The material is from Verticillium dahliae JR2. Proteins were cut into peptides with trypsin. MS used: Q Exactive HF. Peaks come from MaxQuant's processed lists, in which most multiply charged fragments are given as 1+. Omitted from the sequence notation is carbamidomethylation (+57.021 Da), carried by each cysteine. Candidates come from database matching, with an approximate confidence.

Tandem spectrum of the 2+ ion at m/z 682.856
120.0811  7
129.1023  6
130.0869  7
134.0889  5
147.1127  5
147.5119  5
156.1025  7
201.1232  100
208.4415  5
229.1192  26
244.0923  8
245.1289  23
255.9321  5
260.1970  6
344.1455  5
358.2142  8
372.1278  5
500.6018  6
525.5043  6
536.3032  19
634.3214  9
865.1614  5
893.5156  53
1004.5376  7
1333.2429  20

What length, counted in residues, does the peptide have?
Number of residues: 11.

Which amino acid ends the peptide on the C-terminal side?
Residue: lysine (K).

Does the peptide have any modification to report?
No, nothing to report.

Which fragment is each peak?
m/z 147.11: y1 +K
m/z 260.20: y2 +I
m/z 536.30: y4 +FE
m/z 893.52: y7 +PFI
m/z 229.12: b2 +DI
m/z 344.15: b3 +D
m/z 129.10: y1-H2O
m/z 130.09: y1-NH3
m/z 1004.54: y8-NH3
m/z 201.12: a2
m/z 244.09: int. DQ
m/z 245.13: int. PF
m/z 358.21: int. PFI
m/z 634.32: int. PFIFE
m/z 120.08: immonium F

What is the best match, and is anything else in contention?
1. DIDQPFIFEIK: 99%

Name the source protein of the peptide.
Uncharacterized protein (BJF96_g265, A0A2J8CHT2), residues 42 to 52.